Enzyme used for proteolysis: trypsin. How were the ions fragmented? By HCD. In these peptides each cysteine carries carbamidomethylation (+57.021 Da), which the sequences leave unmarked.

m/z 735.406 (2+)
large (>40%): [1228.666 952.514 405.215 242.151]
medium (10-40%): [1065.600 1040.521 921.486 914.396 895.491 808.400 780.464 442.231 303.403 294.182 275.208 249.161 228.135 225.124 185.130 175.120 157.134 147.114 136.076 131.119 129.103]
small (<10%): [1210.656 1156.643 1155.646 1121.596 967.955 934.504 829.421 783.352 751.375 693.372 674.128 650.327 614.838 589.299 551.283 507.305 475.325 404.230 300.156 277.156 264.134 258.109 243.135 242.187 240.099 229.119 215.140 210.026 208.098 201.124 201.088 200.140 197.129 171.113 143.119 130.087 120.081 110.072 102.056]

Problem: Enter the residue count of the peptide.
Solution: Peptide length = 13 residues.

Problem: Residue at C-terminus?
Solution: Lysine (K).

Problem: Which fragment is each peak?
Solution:
m/z 147.114: y1 +K
m/z 275.208: y2 +K
m/z 475.325: y4 +SI
m/z 780.464: y7 +GTF
m/z 895.491: y8 +N[+0.9840]
m/z 952.514: y9 +G
m/z 1065.600: y10 +L
m/z 1228.666: y11 +Y
m/z 614.838: y11^2
m/z 242.151: b2 +LQ
m/z 405.215: b3 +Y
m/z 129.103: y1-18
m/z 130.087: y1-17
m/z 934.504: y9-18
m/z 1210.656: y11-18
m/z 225.124: b2-17
m/z 143.119: int. LG-28
m/z 171.113: int. LG
m/z 201.124: int. SI
m/z 242.187: int. IK
m/z 249.161: int. YL-28
m/z 277.156: int. YL
m/z 120.081: Imm-F
m/z 136.076: Imm-Y

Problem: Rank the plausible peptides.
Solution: LQYLGN[+0.9840]GTFSIKK (99%)

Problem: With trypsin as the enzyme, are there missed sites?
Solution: n = 1; after K12.

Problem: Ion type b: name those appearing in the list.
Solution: b2 and b3.